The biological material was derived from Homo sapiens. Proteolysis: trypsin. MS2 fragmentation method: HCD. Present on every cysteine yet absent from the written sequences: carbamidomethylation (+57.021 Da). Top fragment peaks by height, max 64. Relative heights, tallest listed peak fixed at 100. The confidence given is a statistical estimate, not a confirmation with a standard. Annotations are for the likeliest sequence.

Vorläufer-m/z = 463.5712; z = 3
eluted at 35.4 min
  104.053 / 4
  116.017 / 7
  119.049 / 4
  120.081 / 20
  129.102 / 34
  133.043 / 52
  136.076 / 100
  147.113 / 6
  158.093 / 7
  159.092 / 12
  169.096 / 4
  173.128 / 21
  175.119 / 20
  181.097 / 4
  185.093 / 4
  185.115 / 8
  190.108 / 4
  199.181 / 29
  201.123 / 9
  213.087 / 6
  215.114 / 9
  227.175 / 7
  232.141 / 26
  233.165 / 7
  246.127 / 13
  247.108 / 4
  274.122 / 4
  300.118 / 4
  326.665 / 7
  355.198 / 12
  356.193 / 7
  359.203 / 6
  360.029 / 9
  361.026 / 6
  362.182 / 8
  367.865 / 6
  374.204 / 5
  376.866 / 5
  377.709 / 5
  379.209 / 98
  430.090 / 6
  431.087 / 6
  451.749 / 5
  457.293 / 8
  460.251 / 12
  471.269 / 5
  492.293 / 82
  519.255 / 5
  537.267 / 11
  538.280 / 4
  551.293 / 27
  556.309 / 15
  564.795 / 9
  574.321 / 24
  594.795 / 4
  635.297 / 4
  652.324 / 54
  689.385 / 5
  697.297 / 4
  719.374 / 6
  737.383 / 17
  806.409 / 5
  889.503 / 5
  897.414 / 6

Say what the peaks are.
{"y1 +R": 175.119, "y2 +G": 232.141, "y3 +F": 379.209, "y3++": 190.108, "y4 +L": 492.293, "y5 +C": 652.324, "y5++": 326.665, "y10++": 594.795, "b2 +SL": 201.123, "b6": 574.321, "b7 +Y": 737.383, "b8 +C": 897.414, "y1-NH3": 158.093, "y2-NH3": 215.114, "y3-NH3": 362.182, "y5-NH3": 635.297, "b6-H2O": 556.309, "b7-H2O": 719.374, "a2": 173.128, "internal CL-CO": 246.127, "internal CL": 274.122, "internal KGTS": 374.204, "imm F": 120.081, "imm C(cam)": 133.043, "imm Y": 136.076}

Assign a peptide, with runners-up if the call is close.
1. SLKGTSYCLFGR | very strong